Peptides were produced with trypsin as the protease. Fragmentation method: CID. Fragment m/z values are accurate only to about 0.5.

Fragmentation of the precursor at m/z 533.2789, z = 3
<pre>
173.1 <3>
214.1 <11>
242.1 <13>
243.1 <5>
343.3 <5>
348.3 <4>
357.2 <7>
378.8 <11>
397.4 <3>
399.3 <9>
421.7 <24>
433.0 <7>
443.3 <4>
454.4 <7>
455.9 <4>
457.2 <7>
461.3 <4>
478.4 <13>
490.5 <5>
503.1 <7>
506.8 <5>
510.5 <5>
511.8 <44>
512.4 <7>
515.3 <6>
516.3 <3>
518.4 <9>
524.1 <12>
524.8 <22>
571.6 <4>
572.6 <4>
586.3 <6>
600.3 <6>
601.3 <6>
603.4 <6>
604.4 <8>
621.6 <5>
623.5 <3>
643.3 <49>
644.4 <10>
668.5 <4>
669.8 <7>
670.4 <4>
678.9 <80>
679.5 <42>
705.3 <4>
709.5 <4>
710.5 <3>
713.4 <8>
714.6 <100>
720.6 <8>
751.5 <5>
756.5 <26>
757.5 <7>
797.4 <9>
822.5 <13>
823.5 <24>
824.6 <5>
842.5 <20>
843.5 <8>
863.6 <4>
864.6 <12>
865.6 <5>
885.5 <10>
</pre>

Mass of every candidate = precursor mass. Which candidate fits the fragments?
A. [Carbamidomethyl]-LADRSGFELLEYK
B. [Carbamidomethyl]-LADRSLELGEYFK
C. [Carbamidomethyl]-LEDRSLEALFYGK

B, that is, [Carbamidomethyl]-LADRSLELGEYFK.

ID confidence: 0.85
Assigned peaks: 714.6 (y12^2+) | 678.9 (y11^2+) | 643.3 (y5) | 756.5 (y6) | 421.7 (b7^2+) | 842.5 (b7) | 242.1 (b2) | 478.4 (b8^2+) | 214.1 (a2) | 378.8 (y6^2+) | 885.5 (y7) | 644.4 (y5 isotope) | 713.4 (b6) | 843.5 (b7 isotope) | 757.5 (y6 isotope) | 457.2 (y3) | 586.3 (y4) | 600.3 (b5) | 506.8 (b9^2+) | 443.3 (y7^2+)